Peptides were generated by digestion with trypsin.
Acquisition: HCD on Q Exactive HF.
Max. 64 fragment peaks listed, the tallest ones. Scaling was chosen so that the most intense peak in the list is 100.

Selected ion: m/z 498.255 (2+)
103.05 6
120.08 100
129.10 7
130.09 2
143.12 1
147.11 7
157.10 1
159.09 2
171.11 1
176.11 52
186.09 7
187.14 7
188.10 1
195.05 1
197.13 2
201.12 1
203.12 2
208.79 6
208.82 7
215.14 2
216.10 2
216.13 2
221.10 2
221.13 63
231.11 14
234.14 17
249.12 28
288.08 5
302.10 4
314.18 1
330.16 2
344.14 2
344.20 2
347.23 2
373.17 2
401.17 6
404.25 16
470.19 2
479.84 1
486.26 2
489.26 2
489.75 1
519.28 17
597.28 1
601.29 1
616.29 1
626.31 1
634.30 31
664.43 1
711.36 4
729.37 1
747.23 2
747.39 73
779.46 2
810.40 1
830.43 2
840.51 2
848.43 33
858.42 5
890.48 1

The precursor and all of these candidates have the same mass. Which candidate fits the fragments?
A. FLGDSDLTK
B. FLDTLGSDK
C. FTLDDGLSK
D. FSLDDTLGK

FTLDDGLSK, labeled C. Number of matched b and y ions: 2 for A, 3 for B, 9 for C and 2 for D.

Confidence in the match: secure
Assignments:
120.08 Imm-F
129.10 y1-H2O
130.09 y1-NH3
143.12 GL-CO internal
147.11 y1
171.11 GL internal
187.14 TL-CO internal
197.13 TL-H2O internal
201.12 LS internal
215.14 TL internal
216.13 y2-H2O
221.13 a2
231.11 b2-H2O
234.14 y2
249.12 b2
288.08 DDG internal
330.16 TLD internal
344.14 LDD internal
344.20 b3-H2O
347.23 y3
373.17 DGLS internal
401.17 LDDG internal
404.25 y4
519.28 y5
616.29 y6-H2O
634.30 y6
729.37 y7-H2O
747.39 y7
848.43 y8